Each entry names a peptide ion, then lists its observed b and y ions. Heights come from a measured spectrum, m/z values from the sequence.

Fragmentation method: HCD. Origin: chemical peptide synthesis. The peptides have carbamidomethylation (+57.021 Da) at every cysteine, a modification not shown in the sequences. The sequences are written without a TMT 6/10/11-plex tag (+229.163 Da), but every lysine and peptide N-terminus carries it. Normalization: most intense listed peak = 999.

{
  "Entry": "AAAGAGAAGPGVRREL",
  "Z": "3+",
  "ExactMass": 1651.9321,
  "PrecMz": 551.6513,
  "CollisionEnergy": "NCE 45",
  "m_z": [628.362,500.303,699.399,372.244,571.340,443.282,301.207,770.436,417.246,672.415,641.355,676.873,827.457,413.748,442.259,605.836,618.854,826.489,883.511,513.296,541.807,573.347,577.325,954.548,1082.607,1153.644,1210.665,1281.702,132.102],
  "ab": [999,599,340,230,230,180,170,90,80,60,50,50,50,30,30,30,30,30,30,20,20,20,20,20,20,20,20,20,10],
  "ion": ["b6+","b4+","b7+","b2+","b5+","b3+","b1+","b8+","y3+","y5+","y14++","y15++","b9+","y7++","y8++","y13++","b13++","y7+","y8+","y10++","y11++","y4+","y12++","y9+","y11+","y12+","y13+","y14+","y1+"]
}

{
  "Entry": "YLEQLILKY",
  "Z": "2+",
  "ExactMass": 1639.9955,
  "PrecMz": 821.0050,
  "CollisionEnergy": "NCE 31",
  "m_z": [730.468,989.587,876.503,652.423,635.360,763.419,1248.776,1102.671,1135.692,393.234,539.339,765.507,1006.650,506.318,878.591],
  "ab": [999,519,460,410,380,350,350,340,340,300,300,300,260,200,200],
  "ion": ["b8++","b6+","b5+","y3+","b3+","b4+","y8+","b7+","y7+","b1+","y2+","y4+","y6+","b2+","y5+"]
}

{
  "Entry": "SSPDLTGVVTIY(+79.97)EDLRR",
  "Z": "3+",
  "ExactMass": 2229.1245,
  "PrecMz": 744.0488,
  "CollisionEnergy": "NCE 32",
  "m_z": [887.467,616.314,1145.535,573.271,986.536,622.805,729.398,931.403,175.119,222.656,1244.604,1044.487,700.850,830.446,444.304,1028.514,1085.604,522.747,751.374,344.690,404.234,672.340,688.374,807.916,280.169,466.205,1400.693,317.202,559.331,913.956,331.220,1186.652,957.472,1786.835,1542.765],
  "ab": [999,719,599,579,509,500,470,430,330,330,310,240,230,220,210,200,190,170,160,150,150,140,120,120,90,80,80,70,70,70,60,60,40,30,20],
  "ion": ["b7+","b4+","y8+","y8++","b8+","y9++","b5+","y6+","y1+","y3++","y9+","y7+","y11++","b6+","y3+","b16++","b9+","y7++","y12++","y5++","b2+","y10++","y5+","y13++","y4++","y6++","y11+","b1+","y4+","y15++","y2+","b10+","y16++","b14+","b12+"]
}

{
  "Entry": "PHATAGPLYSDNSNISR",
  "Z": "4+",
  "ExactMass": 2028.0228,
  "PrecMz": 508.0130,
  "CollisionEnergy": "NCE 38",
  "m_z": [487.785,382.716,262.151,489.278,375.235,431.243,576.310,175.119,569.316,690.353,670.346,727.367,892.412,805.380,612.832,764.425,974.562,318.687,354.206],
  "ab": [999,649,460,380,370,290,290,260,240,180,150,120,80,70,60,60,40,30,20],
  "ion": ["b8++","b6++","y2+","y4+","y3+","b7++","y5+","y1+","b9++","y6+","b11++","b12++","y8+","y7+","b10++","b6+","b8+","b4++","b5++"]
}

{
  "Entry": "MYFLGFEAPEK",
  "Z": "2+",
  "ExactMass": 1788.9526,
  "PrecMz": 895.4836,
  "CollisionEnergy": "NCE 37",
  "m_z": [602.371,524.274,671.342,361.211,673.408,376.276,784.427,1006.541,1117.559,841.448,988.516,1188.596,802.451,1119.625,949.519,1266.693,1429.756,505.318,1414.691],
  "ab": [999,639,629,609,450,440,350,320,320,310,190,180,160,140,100,90,70,50,20],
  "ion": ["y3+","b2+","b3+","b1+","y4+","y1+","b4+","y7+","b7+","b5+","b6+","b8+","y5+","y8+","y6+","y9+","y10+","y2+","b10+"]
}